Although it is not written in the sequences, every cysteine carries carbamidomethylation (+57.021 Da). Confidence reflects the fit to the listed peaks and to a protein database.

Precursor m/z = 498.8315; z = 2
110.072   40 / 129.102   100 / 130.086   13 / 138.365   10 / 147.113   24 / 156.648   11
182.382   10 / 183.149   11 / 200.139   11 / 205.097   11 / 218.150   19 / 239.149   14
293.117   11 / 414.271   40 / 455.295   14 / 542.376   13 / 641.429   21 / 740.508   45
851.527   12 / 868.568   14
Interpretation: KQVVKPVAK
Chance of being right: 99%
PTMs: none | Elemental formula: C46H85N13O11 | Mass error: -0.7 ppm | Share of listed intensity explained: 77% | Backbone bonds with an ion: 7 of 8 | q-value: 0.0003 | Neutral mass: 995.648 Da | Order not shown by the fragments: P6-V7
What each peak is:
y1-H2O+	129.102
y1-NH3+	130.086
y1+	147.113
y2-H2O+	200.139
y2+	218.150
b2-H2O+	239.149
y4+	414.271
b4+	455.295
y5+	542.376
y6+	641.429
y7+	740.508
y8-NH3+	851.527
y8+	868.568

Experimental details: The proteins were cleaved with trypsin. The mass spectrometer used was Q Exactive, with HCD as the fragmentation method.